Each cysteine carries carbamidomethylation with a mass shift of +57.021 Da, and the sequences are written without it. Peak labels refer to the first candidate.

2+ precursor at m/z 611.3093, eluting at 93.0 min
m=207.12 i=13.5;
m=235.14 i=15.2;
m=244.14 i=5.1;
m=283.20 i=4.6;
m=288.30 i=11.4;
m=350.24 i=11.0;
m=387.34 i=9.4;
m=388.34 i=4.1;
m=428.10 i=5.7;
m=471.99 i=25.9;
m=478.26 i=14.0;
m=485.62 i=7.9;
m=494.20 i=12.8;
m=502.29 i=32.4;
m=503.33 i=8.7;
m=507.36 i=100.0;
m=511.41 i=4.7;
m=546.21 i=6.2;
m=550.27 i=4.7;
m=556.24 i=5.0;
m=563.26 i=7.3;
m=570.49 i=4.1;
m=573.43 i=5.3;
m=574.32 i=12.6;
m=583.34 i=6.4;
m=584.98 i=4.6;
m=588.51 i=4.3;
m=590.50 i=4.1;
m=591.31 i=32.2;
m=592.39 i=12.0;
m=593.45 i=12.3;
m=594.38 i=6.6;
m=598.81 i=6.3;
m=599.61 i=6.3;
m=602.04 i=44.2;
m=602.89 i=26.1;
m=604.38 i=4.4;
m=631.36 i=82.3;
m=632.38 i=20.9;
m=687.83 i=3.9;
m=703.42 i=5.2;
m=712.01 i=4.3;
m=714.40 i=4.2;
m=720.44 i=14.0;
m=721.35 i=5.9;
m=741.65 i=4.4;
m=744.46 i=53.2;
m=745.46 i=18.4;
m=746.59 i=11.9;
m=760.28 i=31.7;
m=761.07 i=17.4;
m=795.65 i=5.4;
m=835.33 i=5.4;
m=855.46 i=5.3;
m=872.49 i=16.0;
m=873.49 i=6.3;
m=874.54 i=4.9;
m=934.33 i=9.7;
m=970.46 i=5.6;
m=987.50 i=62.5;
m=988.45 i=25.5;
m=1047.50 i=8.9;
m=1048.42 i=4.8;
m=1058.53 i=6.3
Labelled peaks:
y2 +LR 288.30
y3 +V 387.34
y4 +D 502.29
y5 +E 631.36
y6 +L 744.46
y7 +Q 872.49
y8 +D 987.50
y8 2+ 494.20
y9 +A 1058.53
b2 +YA 235.14
b3 +D 350.24
b4 +Q 478.26
b5 +L 591.31
b6 +E 720.44
b7 +D 835.33
b8 +V 934.33
b9 +L 1047.50
y7-NH3 855.46
y8-NH3 970.46
b5-H2O 573.43
b5-NH3 574.32
b6-NH3 703.42
a2 207.12
precursor-H2O 2+ 602.04
y4 M+1 503.33
b5 M+1 592.39
y5 M+1 632.38
b6 M+1 721.35
y6 M+1 745.46
y7 M+1 873.49
y8 M+1 988.45
b9 M+1 1048.42
Best hit: YADQLEDVLR (99%)
Mods: none
Chemical formula: C53H84N14O19
Theoretical neutral mass: 1220.6037 Da
Precursor mass error: +0.3 ppm
Bond coverage: 9 of 9
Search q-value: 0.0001
Neutral mass: 1220.604 Da

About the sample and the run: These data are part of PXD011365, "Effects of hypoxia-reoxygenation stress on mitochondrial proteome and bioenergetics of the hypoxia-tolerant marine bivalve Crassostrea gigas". The sample was prepared from Magallana gigas. Sample conditions: material: gill mitochondria; extract: phosphoprotein-enriched mitochondrial proteins. The digestion used trypsin. Fragmentation was done with CID. MS2 resolution: low (0.5 m/z tolerance).